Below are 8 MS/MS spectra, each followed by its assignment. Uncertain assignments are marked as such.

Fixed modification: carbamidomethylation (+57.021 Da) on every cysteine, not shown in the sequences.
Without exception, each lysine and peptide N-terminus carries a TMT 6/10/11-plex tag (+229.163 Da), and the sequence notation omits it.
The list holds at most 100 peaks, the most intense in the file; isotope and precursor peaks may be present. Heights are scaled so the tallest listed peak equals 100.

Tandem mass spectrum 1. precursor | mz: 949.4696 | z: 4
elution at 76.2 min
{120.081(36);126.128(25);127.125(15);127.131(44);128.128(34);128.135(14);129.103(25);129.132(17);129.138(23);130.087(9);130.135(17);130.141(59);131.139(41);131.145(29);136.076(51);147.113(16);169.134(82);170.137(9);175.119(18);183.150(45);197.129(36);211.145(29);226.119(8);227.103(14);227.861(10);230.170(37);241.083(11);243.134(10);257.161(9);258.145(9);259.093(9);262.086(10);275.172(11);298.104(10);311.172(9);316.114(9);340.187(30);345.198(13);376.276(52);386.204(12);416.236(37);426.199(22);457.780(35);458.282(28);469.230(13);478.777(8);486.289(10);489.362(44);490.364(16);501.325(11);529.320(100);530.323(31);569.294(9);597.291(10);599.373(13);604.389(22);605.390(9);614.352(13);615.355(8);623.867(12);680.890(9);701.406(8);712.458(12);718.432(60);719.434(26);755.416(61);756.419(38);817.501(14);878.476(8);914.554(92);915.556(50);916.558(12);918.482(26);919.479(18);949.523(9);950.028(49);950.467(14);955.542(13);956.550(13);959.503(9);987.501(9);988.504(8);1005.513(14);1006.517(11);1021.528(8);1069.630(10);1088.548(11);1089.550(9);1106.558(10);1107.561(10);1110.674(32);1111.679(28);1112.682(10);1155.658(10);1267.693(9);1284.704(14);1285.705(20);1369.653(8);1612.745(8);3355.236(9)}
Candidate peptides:
- DALPEYSTFDENM(+15.99)EAEPLEEGAPVPVNDIK selected as M+1 | 80%
- DALPEYSTFDEN(+0.98)M(+15.99)EAEPLEEGAPVPVNDIK | 10%
- DALPEYSTFDENMEAEP(+15.99)LEEGAPVPVNDIK selected as M+1 | 10%
From protein: Large ribosomal subunit protein bL19m (mRpL19, Q9VHN6) | Position in protein: 183-212 | Protein's organism: Drosophila melanogaster | Neutral mass: 3793.849 Da (M+1 peak)
Interpreted peaks under the best match: Imm-F = 120.081 | reporter = 126.128 | reporter = 127.125 | reporter = 127.131 | reporter = 128.128 | reporter = 128.135 | reporter = 129.132 | reporter = 129.138 | reporter = 130.135 | reporter = 130.141 | reporter = 131.139 | reporter = 131.145 | Imm-Y = 136.076 | int PV-CO = 169.134 | int PV-CO iso1 = 170.137 | int LP-CO = 183.150 | int PV = 197.129 | int LP = 211.145 | int GAP = 226.119 | int PE = 227.103 | intact tag = 230.170 | int EE-H2O = 241.083 | int LE = 243.134 | int EE = 259.093 | int NM(+15.99) = 262.086 | int EEG-H2O = 298.104 | int PVN = 311.172 | int EEG = 316.114 | int LPE = 340.187 | b(1) = 345.198 | y(1) = 376.276 | b(2) = 416.236 | int PVND = 426.199 | y(6)^2+ = 457.780 | y(6)^2+ iso1 = 458.282 | int EPLE = 469.230 | y(2) = 489.362 | y(2) iso1 = 490.364 | a(3) = 501.325 | b(3) = 529.320 | b(3) iso1 = 530.323 | int PLEEGA = 597.291 | y(3) = 604.389 | y(3) iso1 = 605.390 | y(4)-NH3 = 701.406 | y(4) = 718.432 | y(4) iso1 = 719.434 | b(5) = 755.416 | b(5) iso1 = 756.419 | y(5) = 817.501 | y(6) = 914.554 | y(6) iso1 = 915.556 | y(6) iso2 = 916.558 | b(6) = 918.482 | b(6) iso1 = 919.479 | b(7)-H2O = 987.501 | b(7)-H2O iso1 = 988.504 | b(7) = 1005.513 | b(7) iso1 = 1006.517 | b(8)-H2O = 1088.548 | b(8)-H2O iso1 = 1089.550 | b(8) = 1106.558 | b(8) iso1 = 1107.561 | y(8) = 1110.674 | y(8) iso1 = 1111.679 | y(8) iso2 = 1112.682

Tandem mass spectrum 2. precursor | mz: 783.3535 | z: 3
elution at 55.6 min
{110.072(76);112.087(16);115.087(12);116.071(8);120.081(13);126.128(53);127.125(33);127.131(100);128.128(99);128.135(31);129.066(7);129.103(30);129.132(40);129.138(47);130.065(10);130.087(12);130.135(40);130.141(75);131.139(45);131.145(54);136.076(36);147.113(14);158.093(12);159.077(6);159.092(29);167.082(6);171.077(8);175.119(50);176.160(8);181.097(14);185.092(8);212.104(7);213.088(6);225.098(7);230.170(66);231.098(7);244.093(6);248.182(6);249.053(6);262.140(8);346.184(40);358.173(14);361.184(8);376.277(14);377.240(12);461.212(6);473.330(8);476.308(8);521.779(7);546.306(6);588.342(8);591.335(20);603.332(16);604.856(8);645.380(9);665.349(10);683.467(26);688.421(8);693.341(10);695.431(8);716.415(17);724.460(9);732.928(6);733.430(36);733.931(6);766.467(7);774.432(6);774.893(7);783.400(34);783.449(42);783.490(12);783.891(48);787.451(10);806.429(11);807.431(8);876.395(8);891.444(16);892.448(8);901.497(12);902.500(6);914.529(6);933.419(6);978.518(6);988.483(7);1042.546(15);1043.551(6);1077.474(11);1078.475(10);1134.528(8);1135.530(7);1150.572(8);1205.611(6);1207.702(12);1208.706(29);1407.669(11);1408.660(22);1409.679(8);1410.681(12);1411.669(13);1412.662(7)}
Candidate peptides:
- FVDQGDQDHGSGPNFGN(+0.98)GNR | 95%
Elemental formula: C95[13C]4H143N30[15N]O36 | Precursor error: -1.3 ppm | From protein: SD23032p (CG32685-RC, C1C574) | Position in protein: 691-710 | Protein's organism: Drosophila melanogaster | Neutral mass: 2347.039 Da
Interpreted peaks: Imm-H = 110.072 | Imm-R-NH3 = 112.087 | Imm-F = 120.081 | reporter = 126.128 | reporter = 127.125 | reporter = 127.131 | reporter = 128.128 | reporter = 128.135 | reporter = 129.132 | reporter = 129.138 | reporter = 130.135 | reporter = 130.141 | reporter = 131.139 | reporter = 131.145 | y(1)-NH3 = 158.093 | y(1) = 175.119 | intact tag = 230.170 | y(3) = 346.184 | b(1) = 377.240 | y(4) = 461.212 | b(2) = 476.308 | b(3) = 591.335 | y(8) = 876.395 | b(6) = 891.444 | b(6) iso1 = 892.448 | y(9) = 933.419 | y(11) = 1077.474 | y(11) iso1 = 1078.475 | b(8) = 1134.528 | b(8) iso1 = 1135.530

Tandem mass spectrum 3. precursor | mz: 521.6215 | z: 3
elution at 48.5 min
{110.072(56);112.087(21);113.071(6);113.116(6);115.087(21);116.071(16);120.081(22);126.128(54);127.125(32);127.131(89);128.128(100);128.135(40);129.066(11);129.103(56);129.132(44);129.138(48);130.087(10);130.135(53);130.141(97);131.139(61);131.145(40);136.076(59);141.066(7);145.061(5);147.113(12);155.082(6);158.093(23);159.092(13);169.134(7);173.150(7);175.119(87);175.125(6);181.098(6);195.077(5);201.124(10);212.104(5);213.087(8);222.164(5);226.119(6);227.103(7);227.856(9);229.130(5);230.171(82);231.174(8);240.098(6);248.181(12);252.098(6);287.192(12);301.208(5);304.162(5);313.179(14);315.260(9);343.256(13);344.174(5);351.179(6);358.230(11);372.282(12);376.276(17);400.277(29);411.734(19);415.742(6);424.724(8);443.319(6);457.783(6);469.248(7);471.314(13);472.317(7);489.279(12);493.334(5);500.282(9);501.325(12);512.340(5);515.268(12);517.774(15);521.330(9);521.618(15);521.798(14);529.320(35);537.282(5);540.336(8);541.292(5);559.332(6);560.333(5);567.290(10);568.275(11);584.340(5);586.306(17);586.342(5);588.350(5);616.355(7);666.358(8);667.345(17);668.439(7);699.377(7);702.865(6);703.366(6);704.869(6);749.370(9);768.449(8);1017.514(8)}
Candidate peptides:
- GIEPN(+0.98)RVTYQR | 55%
- GIEPNRVTYQ(+0.98)R | 40%
From protein: Leucine-rich PPR motif-containing protein, mitochondrial (bsf, Q9VJ86) | Position in protein: 170-180 | Protein's organism: Drosophila melanogaster | Neutral mass: 1561.843 Da
Interpreted peaks under the best match: Imm-R-NH3 = 112.087 | reporter = 126.128 | reporter = 127.125 | reporter = 127.131 | reporter = 128.128 | reporter = 128.135 | reporter = 129.132 | reporter = 129.138 | reporter = 130.135 | reporter = 130.141 | reporter = 131.139 | reporter = 131.145 | Imm-Y = 136.076 | y(1)-NH3 = 158.093 | y(1) = 175.119 | intact tag = 230.171 | intact tag iso1 = 231.174 | b(1) = 287.192 | a(2) = 372.282 | b(2) = 400.277 | y(6)^2+ = 411.734 | y(7)^2+ = 469.248 | a(3) = 501.325 | y(8)^2+ = 517.774 | b(3) = 529.320 | y(4) = 567.290 | y(5) = 666.358 | y(8)-NH3 = 1017.514

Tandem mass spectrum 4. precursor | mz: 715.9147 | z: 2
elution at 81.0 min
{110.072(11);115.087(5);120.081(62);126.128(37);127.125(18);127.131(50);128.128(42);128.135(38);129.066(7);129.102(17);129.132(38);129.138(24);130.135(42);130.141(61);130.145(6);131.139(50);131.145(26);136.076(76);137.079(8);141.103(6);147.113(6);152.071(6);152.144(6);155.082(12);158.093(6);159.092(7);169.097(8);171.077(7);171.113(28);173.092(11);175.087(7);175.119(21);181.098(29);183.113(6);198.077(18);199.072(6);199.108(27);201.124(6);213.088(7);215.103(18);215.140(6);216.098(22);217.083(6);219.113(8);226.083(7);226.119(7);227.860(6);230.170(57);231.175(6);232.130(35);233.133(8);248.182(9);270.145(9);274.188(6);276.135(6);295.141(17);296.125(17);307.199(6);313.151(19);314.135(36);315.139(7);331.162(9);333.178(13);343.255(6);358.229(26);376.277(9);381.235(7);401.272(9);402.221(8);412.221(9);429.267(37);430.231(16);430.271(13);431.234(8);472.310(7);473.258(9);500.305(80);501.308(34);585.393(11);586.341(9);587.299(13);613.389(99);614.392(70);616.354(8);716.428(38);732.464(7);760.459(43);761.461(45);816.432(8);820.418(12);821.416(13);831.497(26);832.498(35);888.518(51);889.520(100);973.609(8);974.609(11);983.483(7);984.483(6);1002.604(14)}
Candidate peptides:
- QAAIFAGLPTNV | 99%
Elemental formula: C63[13C]4H108N15[15N]O18 | Precursor error: +1.1 ppm | From protein: Acetyl-CoA acetyltransferase 1, isoform A (Acat1, Q9W3N9) | Position in protein: 89-100 | Protein's organism: Drosophila melanogaster | Neutral mass: 1429.815 Da
Interpreted peaks: Imm-F = 120.081 | reporter = 126.128 | reporter = 127.125 | reporter = 127.131 | reporter = 128.128 | reporter = 128.135 | reporter = 129.132 | reporter = 129.138 | reporter = 130.135 | reporter = 130.141 | reporter = 130.145 | reporter = 131.139 | reporter = 131.145 | y(2)-NH3 = 215.103 | intact tag = 230.170 | intact tag iso1 = 231.175 | y(2) = 232.130 | y(2) iso1 = 233.133 | int FAG = 276.135 | int PTN-H2O = 295.141 | int PTN = 313.151 | y(3) = 333.178 | b(1) = 358.229 | a(2) = 401.272 | y(4)-H2O = 412.221 | b(2) = 429.267 | y(4) = 430.231 | b(2) iso1 = 430.271 | y(4) iso1 = 431.234 | a(3) = 472.310 | b(3) = 500.305 | b(3) iso1 = 501.308 | a(4) = 585.393 | b(4) = 613.389 | b(4) iso1 = 614.392 | a(5) = 732.464 | b(5) = 760.459 | b(6) = 831.497 | b(7) = 888.518

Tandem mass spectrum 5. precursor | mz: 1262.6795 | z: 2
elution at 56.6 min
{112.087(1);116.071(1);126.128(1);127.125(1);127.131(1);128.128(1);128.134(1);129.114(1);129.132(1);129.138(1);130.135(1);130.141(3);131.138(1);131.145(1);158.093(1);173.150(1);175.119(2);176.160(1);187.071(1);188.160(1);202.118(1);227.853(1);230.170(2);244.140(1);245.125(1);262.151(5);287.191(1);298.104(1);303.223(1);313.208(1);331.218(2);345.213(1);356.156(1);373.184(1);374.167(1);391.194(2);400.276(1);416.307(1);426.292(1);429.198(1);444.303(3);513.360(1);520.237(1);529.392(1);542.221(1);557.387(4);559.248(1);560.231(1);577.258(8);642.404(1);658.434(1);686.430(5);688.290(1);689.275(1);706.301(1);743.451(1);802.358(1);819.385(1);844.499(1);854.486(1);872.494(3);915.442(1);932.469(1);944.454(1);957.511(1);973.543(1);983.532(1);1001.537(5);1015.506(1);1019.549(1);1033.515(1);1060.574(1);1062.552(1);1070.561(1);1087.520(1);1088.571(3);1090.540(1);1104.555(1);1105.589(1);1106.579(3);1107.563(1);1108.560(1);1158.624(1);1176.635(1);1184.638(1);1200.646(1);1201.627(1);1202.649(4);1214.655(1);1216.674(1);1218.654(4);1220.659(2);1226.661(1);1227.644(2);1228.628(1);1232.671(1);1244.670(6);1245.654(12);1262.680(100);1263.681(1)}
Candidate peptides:
- LALDLEIATYRTLLEGEESR selected as M+3 | 90%
Elemental formula: C108[13C]4H186N27[15N]O37 | From protein: Keratin, type II cytoskeletal 1 (KRT1, P04264) | Position in protein: 473-492 | Protein's organism: Homo sapiens | Neutral mass: 2523.344 Da (M+3 peak)
Interpreted peaks: Imm-R-NH3 = 112.087 | reporter = 126.128 | reporter = 127.125 | reporter = 127.131 | reporter = 128.128 | reporter = 128.134 | Imm-R = 129.114 | reporter = 129.132 | reporter = 129.138 | reporter = 130.135 | reporter = 130.141 | reporter = 131.138 | reporter = 131.145 | y(1)-NH3 = 158.093 | y(1) = 175.119 | intact tag = 230.170 | y(2)-H2O = 244.140 | y(2)-NH3 = 245.125 | y(2) = 262.151 | y(3)-H2O = 373.184 | y(3)-NH3 = 374.167 | y(3) = 391.194 | int LEGE = 429.198 | y(4) = 520.237 | y(5)-H2O = 559.248 | y(5)-NH3 = 560.231 | y(5) = 577.258 | b(4) = 642.404 | y(6)-H2O = 688.290 | y(6)-NH3 = 689.275 | y(6) = 706.301 | y(7)-NH3 = 802.358 | y(7) = 819.385 | y(8)-NH3 = 915.442 | y(8) = 932.469 | y(9)-H2O = 1015.506 | y(9) = 1033.515

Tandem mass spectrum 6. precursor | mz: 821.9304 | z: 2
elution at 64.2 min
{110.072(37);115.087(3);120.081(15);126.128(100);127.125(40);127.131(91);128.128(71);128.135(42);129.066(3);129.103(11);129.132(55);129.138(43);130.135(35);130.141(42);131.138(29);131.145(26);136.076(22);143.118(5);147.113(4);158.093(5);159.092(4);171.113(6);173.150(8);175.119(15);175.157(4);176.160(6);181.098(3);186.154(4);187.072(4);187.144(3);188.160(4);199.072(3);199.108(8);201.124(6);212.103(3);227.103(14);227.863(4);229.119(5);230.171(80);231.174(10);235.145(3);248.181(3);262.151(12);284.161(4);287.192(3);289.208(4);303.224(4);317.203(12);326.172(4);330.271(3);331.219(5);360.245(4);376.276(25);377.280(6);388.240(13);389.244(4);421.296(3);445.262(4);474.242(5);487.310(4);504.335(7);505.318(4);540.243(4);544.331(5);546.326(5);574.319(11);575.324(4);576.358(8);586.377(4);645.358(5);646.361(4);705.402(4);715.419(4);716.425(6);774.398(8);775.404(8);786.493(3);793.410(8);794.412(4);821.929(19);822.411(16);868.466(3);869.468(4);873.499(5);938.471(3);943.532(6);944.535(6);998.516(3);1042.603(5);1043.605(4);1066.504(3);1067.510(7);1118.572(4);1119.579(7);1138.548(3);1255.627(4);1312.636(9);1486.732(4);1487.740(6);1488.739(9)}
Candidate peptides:
- SAWAEYEAEK selected as M+1 | 99%
Elemental formula: C69[13C]8H114N14[15N]2O23 | From protein: Transcriptional regulator ATRX homolog (XNP, Q9GQN5) | Position in protein: 1145-1154 | Protein's organism: Drosophila melanogaster | Neutral mass: 1641.846 Da (M+1 peak)
Interpreted peaks: reporter = 126.128 | reporter = 127.125 | reporter = 127.131 | reporter = 128.128 | reporter = 128.135 | reporter = 129.132 | reporter = 129.138 | reporter = 130.135 | reporter = 130.141 | reporter = 131.138 | reporter = 131.145 | Imm-Y = 136.076 | Imm-W = 159.092 | intact tag = 230.171 | intact tag iso1 = 231.174 | a(1) = 289.208 | b(1) = 317.203 | a(2) = 360.245 | y(1) = 376.276 | y(1) iso1 = 377.280 | b(2) = 388.240 | b(2) iso1 = 389.244 | y(2)-H2O = 487.310 | y(2) = 505.318 | a(3) = 546.326 | b(3) = 574.319 | b(3) iso1 = 575.324 | y(3) = 576.358 | b(4) = 645.358 | b(4) iso1 = 646.361 | y(4) = 705.402 | b(5) = 774.398 | b(5) iso1 = 775.404 | y(5) = 868.466 | y(5) iso1 = 869.468 | b(7) = 1066.504 | b(7) iso1 = 1067.510

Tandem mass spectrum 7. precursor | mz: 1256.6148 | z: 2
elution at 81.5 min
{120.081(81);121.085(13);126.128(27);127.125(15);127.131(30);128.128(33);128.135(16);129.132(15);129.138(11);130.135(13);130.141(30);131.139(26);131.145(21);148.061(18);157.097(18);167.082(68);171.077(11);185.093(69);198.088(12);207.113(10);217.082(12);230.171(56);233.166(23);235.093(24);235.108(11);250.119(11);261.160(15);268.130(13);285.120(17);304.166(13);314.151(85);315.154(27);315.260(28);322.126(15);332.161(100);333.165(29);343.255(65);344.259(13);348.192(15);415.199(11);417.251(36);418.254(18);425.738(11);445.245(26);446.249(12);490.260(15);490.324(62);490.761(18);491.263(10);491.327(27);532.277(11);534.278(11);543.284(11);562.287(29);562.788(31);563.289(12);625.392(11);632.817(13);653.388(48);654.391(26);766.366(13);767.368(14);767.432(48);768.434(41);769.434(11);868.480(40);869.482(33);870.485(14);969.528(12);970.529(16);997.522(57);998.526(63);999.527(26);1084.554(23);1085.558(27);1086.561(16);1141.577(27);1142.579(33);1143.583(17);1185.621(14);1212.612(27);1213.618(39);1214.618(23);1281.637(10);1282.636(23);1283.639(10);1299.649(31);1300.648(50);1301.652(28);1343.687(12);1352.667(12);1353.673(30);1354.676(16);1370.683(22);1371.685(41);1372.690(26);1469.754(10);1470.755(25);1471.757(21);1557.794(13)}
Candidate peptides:
- IFYNTESGASAVSSTPSFISSE selected as M+2 | 99%
Elemental formula: C108[13C]4H169N24[15N]O40 | From protein: Proteasome subunit beta (Prosbeta1, Q95SA6) | Position in protein: 203-224 | Protein's organism: Drosophila melanogaster | Neutral mass: 2511.215 Da (M+2 peak)
Interpreted peaks: Imm-F = 120.081 | Imm-F iso1 = 121.085 | reporter = 126.128 | reporter = 127.125 | reporter = 127.131 | reporter = 128.128 | reporter = 128.135 | reporter = 129.132 | reporter = 129.138 | reporter = 130.135 | reporter = 130.141 | reporter = 131.139 | reporter = 131.145 | y(1) = 148.061 | y(2)-H2O = 217.082 | intact tag = 230.171 | y(2) = 235.093 | int PSF-H2O = 314.151 | int PSF-H2O iso1 = 315.154 | a(1) = 315.260 | y(3) = 322.126 | int PSF = 332.161 | int PSF iso1 = 333.165 | b(1) = 343.255 | b(1) iso1 = 344.259 | int SFI = 348.192 | int PSFI = 445.245 | int PSFI iso1 = 446.249 | b(2) = 490.324 | b(2) iso1 = 491.327 | int PSFIS = 532.277 | a(3) = 625.392 | b(3) = 653.388 | b(3) iso1 = 654.391 | y(7) = 766.366 | y(7) iso1 = 767.368 | b(4) = 767.432 | b(4) iso1 = 768.434 | b(4) iso2 = 769.434 | b(5) = 868.480 | b(5) iso1 = 869.482 | b(5) iso2 = 870.485 | a(6) = 969.528 | a(6) iso1 = 970.529 | b(6) = 997.522 | b(6) iso1 = 998.526 | b(6) iso2 = 999.527 | b(7) = 1084.554 | b(7) iso1 = 1085.558 | b(7) iso2 = 1086.561 | b(8) = 1141.577 | b(8) iso1 = 1142.579 | b(8) iso2 = 1143.583 | b(9) = 1212.612 | b(9) iso1 = 1213.618 | b(9) iso2 = 1214.618 | b(10)-H2O = 1281.637 | b(10)-H2O iso1 = 1282.636 | b(10)-H2O iso2 = 1283.639 | b(10) = 1299.649 | b(10) iso1 = 1300.648 | b(10) iso2 = 1301.652 | b(11)-H2O = 1352.667 | b(11)-H2O iso1 = 1353.673 | b(11)-H2O iso2 = 1354.676 | b(11) = 1370.683 | b(11) iso1 = 1371.685 | b(11) iso2 = 1372.690 | b(12) = 1469.754 | b(12) iso1 = 1470.755 | b(12) iso2 = 1471.757

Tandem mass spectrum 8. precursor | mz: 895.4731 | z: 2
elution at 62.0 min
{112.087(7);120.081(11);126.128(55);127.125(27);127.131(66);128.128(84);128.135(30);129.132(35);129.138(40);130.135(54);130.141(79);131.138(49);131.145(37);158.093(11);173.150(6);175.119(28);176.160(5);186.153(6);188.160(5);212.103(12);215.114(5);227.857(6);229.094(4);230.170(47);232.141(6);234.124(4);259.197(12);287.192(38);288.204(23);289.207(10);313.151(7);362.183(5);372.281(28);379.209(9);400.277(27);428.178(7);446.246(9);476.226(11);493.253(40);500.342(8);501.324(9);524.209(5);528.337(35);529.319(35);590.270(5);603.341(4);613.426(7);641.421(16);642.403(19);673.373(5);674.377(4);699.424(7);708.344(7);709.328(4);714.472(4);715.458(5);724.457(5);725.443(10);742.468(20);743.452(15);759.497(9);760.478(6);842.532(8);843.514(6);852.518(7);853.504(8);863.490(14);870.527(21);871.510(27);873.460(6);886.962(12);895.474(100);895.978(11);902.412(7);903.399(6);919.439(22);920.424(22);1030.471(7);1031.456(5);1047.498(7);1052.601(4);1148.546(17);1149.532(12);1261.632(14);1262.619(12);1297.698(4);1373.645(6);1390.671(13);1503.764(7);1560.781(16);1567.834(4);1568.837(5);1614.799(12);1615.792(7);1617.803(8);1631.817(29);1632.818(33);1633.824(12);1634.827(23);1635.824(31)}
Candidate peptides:
- GLQLTQPNTN(+0.98)NFGR | 95%
Elemental formula: C74[13C]4H125N22[15N]O25 | Precursor error: -0.3 ppm | From protein: Small ribosomal subunit protein eS17 (RpS17, P17704) | Position in protein: 116-129 | Protein's organism: Drosophila melanogaster | Neutral mass: 1788.932 Da
Interpreted peaks: Imm-R-NH3 = 112.087 | Imm-F = 120.081 | reporter = 126.128 | reporter = 127.125 | reporter = 127.131 | reporter = 128.128 | reporter = 128.135 | reporter = 129.132 | reporter = 129.138 | reporter = 130.135 | reporter = 130.141 | reporter = 131.138 | reporter = 131.145 | y(1)-NH3 = 158.093 | y(1) = 175.119 | int PN = 212.103 | y(2)-NH3 = 215.114 | intact tag = 230.170 | y(2) = 232.141 | a(1) = 259.197 | b(1) = 287.192 | int PNT = 313.151 | y(3)-NH3 = 362.183 | a(2) = 372.281 | y(3) = 379.209 | b(2) = 400.277 | int PNTN(+0.98) = 428.178 | y(4)-NH3 = 476.226 | y(4) = 493.253 | a(3) = 500.342 | b(3) = 528.337 | a(4) = 613.426 | b(4) = 641.421 | y(6) = 709.328 | a(5) = 714.472 | b(5)-H2O = 724.457 | b(5)-NH3 = 725.443 | b(5) = 742.468 | a(6) = 842.532 | b(6)-H2O = 852.518 | b(6)-NH3 = 853.504 | b(6) = 870.527 | parent-NH3^2+ = 886.962 | parent^2+ = 895.474 | parent^2+ iso1 = 895.978 | y(8)-H2O = 902.412 | y(8)-NH3 = 903.399 | y(8) = 920.424 | y(9)-H2O = 1030.471 | y(9)-NH3 = 1031.456 | y(10) = 1149.532 | y(11) = 1262.619 | b(10) = 1297.698 | y(12)-NH3 = 1373.645 | y(12) = 1390.671 | y(13) = 1503.764

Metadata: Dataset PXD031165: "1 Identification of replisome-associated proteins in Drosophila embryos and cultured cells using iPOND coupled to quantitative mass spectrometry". Derived from Drosophila melanogaster. Experimental condition: extract: iPOND streptavidin pull-down of EdU-labelled nascent chromatin; multiplexed conditions: EdU pulse and thymidine chase replicates. Protease: trypsin. Ions fragmented via HCD.